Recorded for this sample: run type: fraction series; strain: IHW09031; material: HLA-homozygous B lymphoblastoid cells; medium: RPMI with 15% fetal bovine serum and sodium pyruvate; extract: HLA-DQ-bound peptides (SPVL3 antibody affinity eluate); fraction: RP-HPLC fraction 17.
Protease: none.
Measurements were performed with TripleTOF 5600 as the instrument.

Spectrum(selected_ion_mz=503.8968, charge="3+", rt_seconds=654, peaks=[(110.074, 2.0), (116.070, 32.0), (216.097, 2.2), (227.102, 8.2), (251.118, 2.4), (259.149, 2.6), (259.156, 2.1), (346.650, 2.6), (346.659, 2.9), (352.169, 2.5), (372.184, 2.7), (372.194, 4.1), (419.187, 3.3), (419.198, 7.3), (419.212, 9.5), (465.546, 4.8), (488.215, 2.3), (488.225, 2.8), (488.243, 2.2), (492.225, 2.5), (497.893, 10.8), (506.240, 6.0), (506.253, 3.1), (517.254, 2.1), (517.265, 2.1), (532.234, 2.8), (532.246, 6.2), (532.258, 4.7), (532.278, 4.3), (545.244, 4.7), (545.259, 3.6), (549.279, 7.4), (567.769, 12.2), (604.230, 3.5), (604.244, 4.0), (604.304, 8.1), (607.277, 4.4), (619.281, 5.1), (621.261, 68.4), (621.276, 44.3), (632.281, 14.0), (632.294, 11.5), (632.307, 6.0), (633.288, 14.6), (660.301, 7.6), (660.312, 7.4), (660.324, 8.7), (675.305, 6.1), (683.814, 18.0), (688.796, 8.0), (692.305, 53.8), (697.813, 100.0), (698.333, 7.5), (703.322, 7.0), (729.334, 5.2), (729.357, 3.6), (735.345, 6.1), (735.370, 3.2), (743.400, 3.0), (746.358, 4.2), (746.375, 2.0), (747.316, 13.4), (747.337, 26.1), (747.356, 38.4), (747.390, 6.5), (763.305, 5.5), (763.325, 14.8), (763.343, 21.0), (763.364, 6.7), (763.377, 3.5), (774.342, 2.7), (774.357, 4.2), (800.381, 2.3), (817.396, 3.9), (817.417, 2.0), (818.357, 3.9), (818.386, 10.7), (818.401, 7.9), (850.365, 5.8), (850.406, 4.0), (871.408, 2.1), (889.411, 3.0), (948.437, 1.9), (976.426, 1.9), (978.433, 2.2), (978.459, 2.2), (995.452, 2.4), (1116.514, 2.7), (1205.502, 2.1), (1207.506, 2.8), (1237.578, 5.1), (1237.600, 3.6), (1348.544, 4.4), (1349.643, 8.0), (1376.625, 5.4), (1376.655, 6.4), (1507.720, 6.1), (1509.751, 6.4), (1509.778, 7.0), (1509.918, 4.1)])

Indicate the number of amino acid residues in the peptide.
The peptide is 13 residues long.

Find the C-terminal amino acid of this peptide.
Proline (P)

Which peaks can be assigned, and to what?
116.070 -> y1, 532.258 -> y4, 660.312 -> y5, 747.337 -> y6, 818.386 -> y7, 889.411 -> y8, 419.198 -> b3, 506.240 -> b4, 621.261 -> b5, 692.305 -> b6, 346.650 -> b6^2, 763.343 -> b7, 850.365 -> b8, 978.433 -> b9, 567.769 -> b10^2, 633.288 -> b11^2, 697.813 -> b12^2, 227.102 -> y2-18, 729.334 -> y6-18, 800.381 -> y7-18, 871.408 -> y8-18, 488.225 -> b4-18, 604.230 -> b5-17, 1116.514 -> b10-18, 1376.625 -> b12-18, 688.796 -> b12-18^2, 735.345 -> a7, 497.893 -> parent-18^3, 216.097 -> internal-SQ, 372.194 -> internal-SQR, 545.244 -> internal-QRME

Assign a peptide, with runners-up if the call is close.
RFDSDAASQRMEP (99%)

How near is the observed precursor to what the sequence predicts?
Using the theoretical m/z of 503.8965, one obtains an error of +0.5 ppm.

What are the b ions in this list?
b3, b4, b5, b6, b7, b8, b9, b10, b11 and b12.

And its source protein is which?
HLA class I histocompatibility antigen, A alpha chain (HLA-A, P04439), residues 59 to 71.